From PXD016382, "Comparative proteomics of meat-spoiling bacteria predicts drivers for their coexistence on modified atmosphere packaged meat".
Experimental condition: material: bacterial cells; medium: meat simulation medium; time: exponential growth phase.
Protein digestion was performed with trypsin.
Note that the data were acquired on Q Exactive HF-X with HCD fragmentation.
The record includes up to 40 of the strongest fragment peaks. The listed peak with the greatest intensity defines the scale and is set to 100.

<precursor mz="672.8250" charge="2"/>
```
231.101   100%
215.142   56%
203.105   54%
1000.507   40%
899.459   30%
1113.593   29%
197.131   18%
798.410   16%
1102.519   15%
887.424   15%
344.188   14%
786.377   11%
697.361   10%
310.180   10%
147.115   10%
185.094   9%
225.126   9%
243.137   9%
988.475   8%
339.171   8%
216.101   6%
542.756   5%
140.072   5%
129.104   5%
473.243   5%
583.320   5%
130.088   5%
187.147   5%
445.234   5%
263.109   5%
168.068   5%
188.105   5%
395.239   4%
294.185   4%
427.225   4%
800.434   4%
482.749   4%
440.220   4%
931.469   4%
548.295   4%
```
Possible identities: {"EINTTDPTYYK": "90%"}
Chemical formula: C60H89N13O22
Mass error: +8.1 ppm
Explained intensity: 31%
Bond coverage: 7 of 10
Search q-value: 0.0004
Residues the ladder does not order: E1-I2, D6-T8
Fragment annotation: y1-H2O+ 129.104 | y1-NH3+ 130.088 | y1+ 147.115 | a2+ 215.142 | b2-H2O+ 225.126 | b2+ 243.137 | y2+ 310.180 | b3-H2O+ 339.171 | b4-H2O+ 440.220 | y3+ 473.243 | y9-H2O++ 542.756 | y6+ 786.377 | y7+ 887.424 | y8+ 988.475 | y9+ 1102.519
Likely also present: TELTTTNSTTFK, charge 2, m/z 672.35; its peaks: b2+ 231.101 | y2+ 294.185 | b3+ 344.188 | b4+ 445.234 | y5+ 583.320 | y6+ 697.361 | y7+ 798.410 | y8+ 899.459 | y9+ 1000.507 | y10+ 1113.593